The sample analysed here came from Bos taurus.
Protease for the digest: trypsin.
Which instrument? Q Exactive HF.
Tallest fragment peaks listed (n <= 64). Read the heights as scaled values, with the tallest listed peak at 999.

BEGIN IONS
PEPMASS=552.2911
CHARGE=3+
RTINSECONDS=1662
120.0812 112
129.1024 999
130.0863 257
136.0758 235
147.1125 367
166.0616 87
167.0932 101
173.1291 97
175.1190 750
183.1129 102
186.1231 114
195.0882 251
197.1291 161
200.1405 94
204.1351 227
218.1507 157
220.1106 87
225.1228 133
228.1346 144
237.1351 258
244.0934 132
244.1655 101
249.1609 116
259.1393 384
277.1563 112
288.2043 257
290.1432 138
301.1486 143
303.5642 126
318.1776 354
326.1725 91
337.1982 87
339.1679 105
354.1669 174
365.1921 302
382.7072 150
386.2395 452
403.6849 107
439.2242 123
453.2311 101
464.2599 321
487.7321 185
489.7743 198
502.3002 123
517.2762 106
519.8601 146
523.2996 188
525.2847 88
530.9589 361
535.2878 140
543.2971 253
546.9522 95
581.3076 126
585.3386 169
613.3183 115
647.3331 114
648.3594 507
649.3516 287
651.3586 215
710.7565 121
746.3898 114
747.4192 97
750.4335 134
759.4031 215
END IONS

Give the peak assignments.
147.11 = y1, 204.14 = y2, 318.18 = y3, 502.30 = y5, 759.40 = y15++, 195.09 = b2, 365.19 = b4, 464.26 = b5, 382.71 = b8++, 129.10 = y1-H2O, 130.09 = y1-NH3, 186.12 = y2-H2O, 301.15 = y3-NH3, 585.34 = y6-CH4SO, 746.39 = b8-H2O, 167.09 = a2, 337.20 = a4, 530.96 = precursor-CH4SO+++, 228.13 = internal GGI

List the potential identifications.
HGGIVKGDEIM(ox)AINGK
Confidence in the match: near certain, 99%

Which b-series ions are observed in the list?
b2, b4, b5 and b8.

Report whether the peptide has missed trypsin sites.
1 in total, after K6.

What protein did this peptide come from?
Harmonin (USH1C, Q3MHQ0), residues 493 to 508.